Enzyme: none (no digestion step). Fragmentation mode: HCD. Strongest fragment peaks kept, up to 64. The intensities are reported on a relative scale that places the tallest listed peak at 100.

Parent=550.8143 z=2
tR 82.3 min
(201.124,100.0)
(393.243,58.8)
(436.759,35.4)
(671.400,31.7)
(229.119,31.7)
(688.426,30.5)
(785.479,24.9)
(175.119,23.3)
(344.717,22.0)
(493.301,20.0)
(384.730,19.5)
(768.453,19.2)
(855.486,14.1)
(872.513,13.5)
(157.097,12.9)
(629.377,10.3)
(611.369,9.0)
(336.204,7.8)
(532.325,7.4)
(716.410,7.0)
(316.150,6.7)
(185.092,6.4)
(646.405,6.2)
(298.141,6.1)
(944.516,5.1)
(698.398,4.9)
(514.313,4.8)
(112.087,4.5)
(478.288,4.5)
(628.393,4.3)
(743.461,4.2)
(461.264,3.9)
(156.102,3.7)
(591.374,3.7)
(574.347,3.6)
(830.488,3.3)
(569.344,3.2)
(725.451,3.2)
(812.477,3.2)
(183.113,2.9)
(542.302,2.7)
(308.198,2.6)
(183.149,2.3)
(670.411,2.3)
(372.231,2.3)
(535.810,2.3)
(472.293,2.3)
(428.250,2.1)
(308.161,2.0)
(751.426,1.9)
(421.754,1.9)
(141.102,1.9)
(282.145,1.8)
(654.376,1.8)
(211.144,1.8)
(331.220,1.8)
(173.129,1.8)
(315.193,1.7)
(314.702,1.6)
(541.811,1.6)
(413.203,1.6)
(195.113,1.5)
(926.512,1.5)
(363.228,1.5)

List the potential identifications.
DISPPIFRR (confidence 99%)

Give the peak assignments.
[(175.119, "y1"), (331.220, "y2"), (478.288, "y3"), (591.374, "y4"), (688.426, "y5"), (344.717, "y5(2+)"), (785.479, "y6"), (393.243, "y6(2+)"), (872.513, "y7"), (436.759, "y7(2+)"), (493.301, "y8(2+)"), (229.119, "b2"), (316.150, "b3"), (413.203, "b4"), (926.512, "b8"), (461.264, "y3-NH3"), (574.347, "y4-NH3"), (671.400, "y5-NH3"), (336.204, "y5-NH3(2+)"), (768.453, "y6-NH3"), (384.730, "y6-NH3(2+)"), (855.486, "y7-NH3"), (428.250, "y7-NH3(2+)"), (298.141, "b3-H2O"), (201.124, "a2"), (541.811, "p-H2O(2+)"), (542.302, "p-NH3(2+)"), (157.097, "SP-CO internal"), (183.149, "PI-CO internal"), (185.092, "SP internal"), (195.113, "PP internal"), (211.144, "PI internal"), (282.145, "SPP internal"), (308.198, "PPI internal"), (514.313, "PIFR internal"), (611.369, "PPIFR internal"), (112.087, "R-NH3 immonium")]

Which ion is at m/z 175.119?
mz=175.119; ion=y1; description=the last residue (R), charge 1+